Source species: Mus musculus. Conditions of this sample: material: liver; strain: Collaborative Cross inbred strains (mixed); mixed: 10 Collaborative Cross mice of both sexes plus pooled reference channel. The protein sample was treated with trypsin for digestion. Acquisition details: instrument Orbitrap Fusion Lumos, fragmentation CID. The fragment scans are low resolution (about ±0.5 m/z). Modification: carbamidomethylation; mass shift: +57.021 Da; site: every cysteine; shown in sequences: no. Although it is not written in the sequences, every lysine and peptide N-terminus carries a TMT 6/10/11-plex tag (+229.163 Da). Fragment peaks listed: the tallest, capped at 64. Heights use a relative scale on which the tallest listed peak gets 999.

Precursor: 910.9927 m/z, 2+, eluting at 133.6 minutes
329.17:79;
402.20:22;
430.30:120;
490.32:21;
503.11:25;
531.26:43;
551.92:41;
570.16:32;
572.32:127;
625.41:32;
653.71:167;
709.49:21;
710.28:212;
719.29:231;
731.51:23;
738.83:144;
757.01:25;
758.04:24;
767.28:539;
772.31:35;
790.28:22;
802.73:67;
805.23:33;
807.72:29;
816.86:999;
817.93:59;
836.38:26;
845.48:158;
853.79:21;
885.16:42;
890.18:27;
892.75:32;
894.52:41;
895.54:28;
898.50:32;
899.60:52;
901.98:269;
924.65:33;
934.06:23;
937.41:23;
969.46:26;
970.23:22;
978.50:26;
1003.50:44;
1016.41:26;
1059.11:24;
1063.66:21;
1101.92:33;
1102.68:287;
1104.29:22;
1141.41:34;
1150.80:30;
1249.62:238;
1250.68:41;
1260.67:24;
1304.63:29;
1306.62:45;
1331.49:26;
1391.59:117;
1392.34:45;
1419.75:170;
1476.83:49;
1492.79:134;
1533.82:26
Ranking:
1. VTPGSTCAVFGLGGVGL: confident
Mods: only the fixed ones; Chemical formula: C78[13C]4H134N19[15N]O24S; Calculated monoisotopic mass: 1819.9705 Da; Error: +0.2 ppm; Explained intensity: 36%; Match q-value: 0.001; Protein's organism: Mus musculus; Observed mass: 1819.971 Da; Order not shown by the fragments: P3-T6, C7-A8, V15-L17
Peaks accounted for:
- b1, 329.17
- b2, 430.30
- y7, 572.32
- y8, 719.29
- b6, 772.31
- parent-18(2+), 901.98
- b8, 1003.50
- b9, 1102.68
- b10, 1249.62
- b10 13C, 1250.68
- b11, 1306.62
- y15, 1391.59
- b12, 1419.75
- b13, 1476.83
- y16, 1492.79
- b14, 1533.82